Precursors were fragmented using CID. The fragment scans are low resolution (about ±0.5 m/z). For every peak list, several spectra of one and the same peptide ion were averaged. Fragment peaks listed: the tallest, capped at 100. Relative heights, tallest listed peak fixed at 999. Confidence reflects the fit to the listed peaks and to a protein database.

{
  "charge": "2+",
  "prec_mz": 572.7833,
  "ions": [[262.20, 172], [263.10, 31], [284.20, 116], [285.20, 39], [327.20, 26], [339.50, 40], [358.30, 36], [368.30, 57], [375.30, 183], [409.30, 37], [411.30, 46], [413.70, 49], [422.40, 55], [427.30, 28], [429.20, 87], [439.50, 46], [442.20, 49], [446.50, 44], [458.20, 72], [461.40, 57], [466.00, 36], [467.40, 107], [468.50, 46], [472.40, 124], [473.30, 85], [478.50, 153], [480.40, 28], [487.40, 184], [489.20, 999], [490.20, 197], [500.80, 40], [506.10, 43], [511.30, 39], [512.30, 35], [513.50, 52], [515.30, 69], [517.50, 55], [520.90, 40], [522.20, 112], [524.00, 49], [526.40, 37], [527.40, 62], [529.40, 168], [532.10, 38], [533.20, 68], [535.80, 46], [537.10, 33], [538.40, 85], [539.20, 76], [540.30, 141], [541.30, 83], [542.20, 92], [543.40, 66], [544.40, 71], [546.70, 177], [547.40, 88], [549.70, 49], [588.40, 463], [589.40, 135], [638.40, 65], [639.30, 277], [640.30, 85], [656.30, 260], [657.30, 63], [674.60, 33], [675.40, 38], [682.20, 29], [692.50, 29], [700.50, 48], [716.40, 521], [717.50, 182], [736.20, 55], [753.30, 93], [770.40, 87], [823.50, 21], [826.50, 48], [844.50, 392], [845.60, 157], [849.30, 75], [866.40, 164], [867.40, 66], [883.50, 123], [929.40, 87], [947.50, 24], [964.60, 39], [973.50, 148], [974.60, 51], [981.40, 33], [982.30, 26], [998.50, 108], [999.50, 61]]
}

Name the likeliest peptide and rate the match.
GNEQQVNLDK
Reliability: 0.99

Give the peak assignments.
262.20 [y2]; 284.20 [b3-17]; 375.30 [y3]; 411.30 [b4-18]; 429.20 [b4]; 487.40 [y8^2]; 489.20 [y4]; 490.20 [y4 M+1]; 540.30 [b5-17]; 588.40 [y5]; 589.40 [y5 M+1]; 638.40 [b6-18]; 639.30 [b6-17]; 640.30 [b6-17 M+1]; 656.30 [b6]; 657.30 [b6 M+1]; 716.40 [y6]; 717.50 [y6 M+1]; 753.30 [b7-17]; 770.40 [b7]; 826.50 [y7-18]; 844.50 [y7]; 845.60 [y7 M+1]; 866.40 [b8-17]; 867.40 [b8-17 M+1]; 883.50 [b8]; 973.50 [y8]; 974.60 [y8 M+1]; 998.50 [b9]; 999.50 [b9 M+1]

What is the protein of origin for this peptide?
Translocation and assembly module subunit TamB (tamB, P39321), residues 411 to 420.